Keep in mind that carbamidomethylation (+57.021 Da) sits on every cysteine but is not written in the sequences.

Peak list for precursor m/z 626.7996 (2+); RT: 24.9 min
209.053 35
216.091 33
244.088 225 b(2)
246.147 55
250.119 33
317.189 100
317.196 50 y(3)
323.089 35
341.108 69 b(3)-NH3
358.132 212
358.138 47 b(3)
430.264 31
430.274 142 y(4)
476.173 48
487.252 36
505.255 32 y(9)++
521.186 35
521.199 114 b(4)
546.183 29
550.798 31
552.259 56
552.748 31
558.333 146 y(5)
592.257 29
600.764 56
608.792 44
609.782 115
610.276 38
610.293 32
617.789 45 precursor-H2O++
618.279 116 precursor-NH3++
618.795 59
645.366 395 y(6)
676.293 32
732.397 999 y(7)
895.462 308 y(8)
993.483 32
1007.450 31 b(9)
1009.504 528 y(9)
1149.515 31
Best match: DQNYSSQLAAR
Assignment confidence: confident, 99%
Also possible: none in contention
Modifications: none
Molecular formula: C51H81N17O20
Calculated monoisotopic mass: 1251.5844 Da
Matched intensity: 72%
Cleavages seen: 8 of 10
Observed mass: 1251.585 Da
Stretches of unproven order: D1-Q2, A10-R11

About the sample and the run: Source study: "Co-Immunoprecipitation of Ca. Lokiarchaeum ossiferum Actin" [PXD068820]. The sample was taken from Candidatus Lokiarchaeum ossiferum. Proteins were proteolysed with trypsin. Instrument: timsTOF HT.